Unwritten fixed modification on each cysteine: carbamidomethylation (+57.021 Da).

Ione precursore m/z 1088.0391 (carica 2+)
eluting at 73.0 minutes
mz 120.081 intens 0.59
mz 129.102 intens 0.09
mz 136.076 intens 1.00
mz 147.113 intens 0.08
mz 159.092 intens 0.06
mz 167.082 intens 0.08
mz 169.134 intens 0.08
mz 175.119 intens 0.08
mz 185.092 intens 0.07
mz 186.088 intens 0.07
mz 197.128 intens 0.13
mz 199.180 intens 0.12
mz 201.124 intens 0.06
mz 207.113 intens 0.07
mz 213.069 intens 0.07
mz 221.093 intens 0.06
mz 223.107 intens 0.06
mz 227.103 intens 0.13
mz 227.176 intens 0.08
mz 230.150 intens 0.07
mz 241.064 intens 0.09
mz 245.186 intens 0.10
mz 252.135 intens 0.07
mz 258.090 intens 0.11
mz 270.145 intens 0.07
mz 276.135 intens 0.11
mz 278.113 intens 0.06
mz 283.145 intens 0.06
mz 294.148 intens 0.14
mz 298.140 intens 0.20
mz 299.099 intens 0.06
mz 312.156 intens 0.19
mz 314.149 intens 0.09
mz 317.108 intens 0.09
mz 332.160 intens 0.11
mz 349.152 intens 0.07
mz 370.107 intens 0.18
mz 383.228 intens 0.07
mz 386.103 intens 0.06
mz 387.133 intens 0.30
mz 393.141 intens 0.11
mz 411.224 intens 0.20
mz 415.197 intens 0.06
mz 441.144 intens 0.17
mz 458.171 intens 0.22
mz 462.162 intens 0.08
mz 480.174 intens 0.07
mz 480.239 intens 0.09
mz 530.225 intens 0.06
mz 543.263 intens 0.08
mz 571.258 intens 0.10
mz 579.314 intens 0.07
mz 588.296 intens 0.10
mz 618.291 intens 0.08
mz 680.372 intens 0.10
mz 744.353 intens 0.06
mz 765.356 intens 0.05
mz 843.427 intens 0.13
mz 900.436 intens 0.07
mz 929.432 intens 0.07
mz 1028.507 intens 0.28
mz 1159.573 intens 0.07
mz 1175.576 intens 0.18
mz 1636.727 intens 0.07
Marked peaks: imm(F) = 120.081, imm(Y) = 136.076, a2 = 169.134, b2 = 197.128, y2-H2O = 227.176, y2 = 245.186, internal PAT-H2O = 252.135, internal PAT = 270.145, internal YGG = 278.113, internal PVD = 312.156, internal GGDS = 317.108, internal YGQ = 349.152, a4 = 383.228, internal YGGD = 393.141, b4 = 411.224, b6 = 579.314, internal PATYGQ = 618.291, b7 = 680.372, b8 = 843.427, b9 = 900.436, b10 = 1028.507, b11 = 1175.576, b16-H2O = 1636.727
Suggested sequence: VPVDPATYGQFYGGDSYIIL (confidence 0.90)
Mods: none; Precursor error: +3.0 ppm; Matched intensity: 49%; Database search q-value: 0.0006; Precursor neutral mass: 2174.064 Da; Residues the ladder does not order: V1-P2, V3-D4, P5-A6, Y12-I18

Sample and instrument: The sample was taken from Homo sapiens. Sample conditions: strain: MDA-MB-468; material: cell lysate; extract: anti-Flag immunopurification, on-bead digest. Protein digestion was performed with trypsin. Spectra were acquired by HCD fragmentation; the instrument was Q Exactive Plus.